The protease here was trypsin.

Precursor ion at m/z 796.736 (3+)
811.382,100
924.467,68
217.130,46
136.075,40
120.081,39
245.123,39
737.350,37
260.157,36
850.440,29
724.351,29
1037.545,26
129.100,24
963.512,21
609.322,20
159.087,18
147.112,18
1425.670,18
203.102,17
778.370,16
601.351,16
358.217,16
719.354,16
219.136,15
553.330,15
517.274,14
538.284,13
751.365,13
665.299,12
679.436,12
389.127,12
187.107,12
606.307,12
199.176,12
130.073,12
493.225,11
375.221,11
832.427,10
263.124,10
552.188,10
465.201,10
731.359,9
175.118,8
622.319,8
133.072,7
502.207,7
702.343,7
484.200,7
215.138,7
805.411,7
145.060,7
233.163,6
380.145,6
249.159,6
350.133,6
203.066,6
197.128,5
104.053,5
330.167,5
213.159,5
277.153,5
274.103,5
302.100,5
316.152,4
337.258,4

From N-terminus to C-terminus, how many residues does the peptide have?
Residues: 21.

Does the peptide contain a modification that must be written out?
No reportable modification.

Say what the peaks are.
147.112 y1 +K | 375.221 y3 +DL | 538.284 y4 +Y | 609.322 y5 +A | 724.351 y6 +D | 811.382 y7 +S | 924.467 y8 +L | 1037.545 y9 +L | 1425.670 y13 | 358.217 b3 +MII | 622.319 b5 +YT | 737.350 b6 +D | 850.440 b7 +I | 963.512 b8 +I | 129.100 y1-H2O | 719.354 b6-H2O | 832.427 b7-H2O | 145.060 SG internal | 203.066 SD internal | 249.159 IY-CO internal | 274.103 SDA internal | 277.153 IY internal | 330.167 TDI internal | 350.133 DAY internal | 380.145 YTD internal | 389.127 SGDE internal | 493.225 IYTD internal | 104.053 Imm-M | 136.075 Imm-Y

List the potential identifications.
MIIYTDIISGDELLSDAYDLK - 99%

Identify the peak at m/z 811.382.
The ion at m/z 811.382 is y7, corresponding to the last 7 residues (SDAYDLK), charge 1+.

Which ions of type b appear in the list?
b3, b5, b6, b7 and b8.

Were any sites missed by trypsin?
No site was missed.

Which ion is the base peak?
Ion y7 is the peak at m/z 811.382: the last 7 residues (SDAYDLK), charge 1+.